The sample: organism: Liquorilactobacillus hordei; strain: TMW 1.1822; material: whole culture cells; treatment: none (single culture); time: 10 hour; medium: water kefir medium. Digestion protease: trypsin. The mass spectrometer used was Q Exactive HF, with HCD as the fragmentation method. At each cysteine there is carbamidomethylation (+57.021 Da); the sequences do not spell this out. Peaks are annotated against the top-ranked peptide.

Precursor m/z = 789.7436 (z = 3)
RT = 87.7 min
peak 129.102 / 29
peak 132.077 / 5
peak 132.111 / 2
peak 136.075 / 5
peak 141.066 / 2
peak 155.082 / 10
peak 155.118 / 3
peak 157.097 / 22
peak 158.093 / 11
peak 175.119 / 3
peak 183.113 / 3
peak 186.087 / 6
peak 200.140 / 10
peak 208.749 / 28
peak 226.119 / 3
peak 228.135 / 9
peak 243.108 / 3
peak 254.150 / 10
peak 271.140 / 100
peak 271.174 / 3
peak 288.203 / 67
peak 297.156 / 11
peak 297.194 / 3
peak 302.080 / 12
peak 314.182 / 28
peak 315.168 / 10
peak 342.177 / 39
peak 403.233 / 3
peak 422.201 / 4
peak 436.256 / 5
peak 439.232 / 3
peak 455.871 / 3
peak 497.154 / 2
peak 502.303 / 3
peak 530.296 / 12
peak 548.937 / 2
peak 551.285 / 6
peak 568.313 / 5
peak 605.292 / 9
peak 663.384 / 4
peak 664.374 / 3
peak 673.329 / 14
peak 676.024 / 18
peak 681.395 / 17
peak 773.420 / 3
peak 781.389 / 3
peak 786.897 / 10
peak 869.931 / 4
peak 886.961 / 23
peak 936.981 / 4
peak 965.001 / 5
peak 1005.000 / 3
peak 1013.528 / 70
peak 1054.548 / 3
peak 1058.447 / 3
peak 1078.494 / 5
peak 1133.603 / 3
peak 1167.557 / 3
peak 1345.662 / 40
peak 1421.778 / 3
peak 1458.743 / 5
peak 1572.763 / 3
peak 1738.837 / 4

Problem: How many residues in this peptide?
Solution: 23 residues long.

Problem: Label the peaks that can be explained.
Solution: 175.119 = y1 +R | 288.203 = y2 +I | 403.233 = y3 +D | 605.292 = y5 +SD | 1078.494 = y9 | 1345.662 = y12 +PGI | 673.329 = y12 2+ | 1458.743 = y13 +L | 786.897 = y14 2+ +N | 886.961 = y16 2+ +SI | 965.001 = y18 2+ +GV | 1013.528 = y19 2+ +P | 157.097 = b2 +GV | 271.140 = b3 +N | 342.177 = b4 +A | 439.232 = b5 +P | 158.093 = y1-NH3 | 271.174 = y2-NH3 | 422.201 = b5-NH3 | 129.102 = a2 | 314.182 = a4 | 155.082 = int. PG | 186.087 = int. NA | 200.140 = int. IN-CO | 226.119 = int. APG | 228.135 = int. IN | 254.150 = int. PGV | 297.156 = int. SIN-H2O | 315.168 = int. SIN | 568.313 = int. PGVSIN

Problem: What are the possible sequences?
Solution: GVNAPGVSINLPGITEKDSDDIR [0.99]

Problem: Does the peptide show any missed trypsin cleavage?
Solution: 1 (after K17).